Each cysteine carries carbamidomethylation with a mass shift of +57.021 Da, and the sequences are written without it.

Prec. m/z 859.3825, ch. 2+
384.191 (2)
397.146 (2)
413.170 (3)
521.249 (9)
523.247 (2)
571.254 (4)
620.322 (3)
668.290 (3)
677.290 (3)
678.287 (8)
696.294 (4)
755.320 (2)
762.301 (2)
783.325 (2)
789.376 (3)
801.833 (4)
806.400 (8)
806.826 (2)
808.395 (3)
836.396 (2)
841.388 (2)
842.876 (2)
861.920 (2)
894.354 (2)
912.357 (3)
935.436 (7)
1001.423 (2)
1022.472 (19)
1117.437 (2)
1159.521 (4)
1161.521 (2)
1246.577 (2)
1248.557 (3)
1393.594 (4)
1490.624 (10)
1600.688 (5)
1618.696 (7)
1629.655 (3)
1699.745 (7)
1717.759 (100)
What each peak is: y_4 at 521.249, y_5 at 620.322, y_6 at 806.400, y_7 at 935.436, y_8 at 1022.472, y_9 at 1159.521, y_10 at 1246.577, y_12 at 1490.624, y_13 at 1618.696, b_6 at 696.294, b_7 at 783.325, b_8 at 912.357, y_6-17 at 789.376, y_9-18(2+) at 571.254, y_13-18 at 1600.688, b_6-18 at 678.287, b_8-18 at 894.354, precursor at 1717.759
Best hit: VQDESHSEWVSCVR, 99%
Modified residues: only the fixed ones
Formula: C71H108N22O26S
Calculated monoisotopic mass: 1716.7526 Da
Intensity explained: 76%
Backbone bonds with an ion: 9 of 13
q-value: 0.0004
Protein match: Small ribosomal subunit protein RACK1 (Rack1, P68040)
Protein positions: 142-155
Species: Mus musculus
Measured neutral mass: 1716.750 Da
Termini: one end was not made by the enzyme

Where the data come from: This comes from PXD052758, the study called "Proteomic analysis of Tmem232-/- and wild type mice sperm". The sample derives from Mus musculus. Recorded for this sample: material: sperm from caudal epididymis; time: 8 weeks old; multiplexed genotypes: Tmem232 knockout and wild type. The digest was prepared with trypsin. MS instrument: timsTOF Pro. Charge deconvolution was applied to those fragments whose charge was readable.